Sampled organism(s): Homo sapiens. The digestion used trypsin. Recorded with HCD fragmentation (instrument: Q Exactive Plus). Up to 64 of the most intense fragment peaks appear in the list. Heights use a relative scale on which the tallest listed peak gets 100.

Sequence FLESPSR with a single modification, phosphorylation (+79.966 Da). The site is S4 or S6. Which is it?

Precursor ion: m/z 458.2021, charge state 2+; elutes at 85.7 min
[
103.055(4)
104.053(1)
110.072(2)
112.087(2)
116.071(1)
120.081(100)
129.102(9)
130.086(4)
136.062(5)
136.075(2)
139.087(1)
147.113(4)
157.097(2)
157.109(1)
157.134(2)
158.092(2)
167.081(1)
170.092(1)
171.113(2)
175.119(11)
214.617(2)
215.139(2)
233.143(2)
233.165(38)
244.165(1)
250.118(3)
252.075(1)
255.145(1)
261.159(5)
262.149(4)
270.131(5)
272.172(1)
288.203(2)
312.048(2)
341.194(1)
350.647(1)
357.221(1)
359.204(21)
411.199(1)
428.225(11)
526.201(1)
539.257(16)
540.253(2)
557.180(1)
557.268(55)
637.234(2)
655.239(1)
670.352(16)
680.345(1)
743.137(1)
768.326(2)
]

Agreement with y2 at 262.149 and y3 at 359.204 is found for S4 but not for S6. It sits on S4: FLES(ph)PSR.

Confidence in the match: confident
Peak annotations: Imm-R-NH3 at 112.087, Imm-F at 120.081, y1-H2O at 157.109, y1-NH3 at 158.092, y1 at 175.119, y4-H3PO4++ at 214.617, a2 at 233.165, b2 at 261.159, y2 at 262.149, y3-H2O at 341.194, y3 at 359.204, y4-H3PO4 at 428.225, y4 at 526.201, y5-H3PO4 at 557.268, y5-H2O at 637.234, y5 at 655.239, y6-H3PO4 at 670.352, y6 at 768.326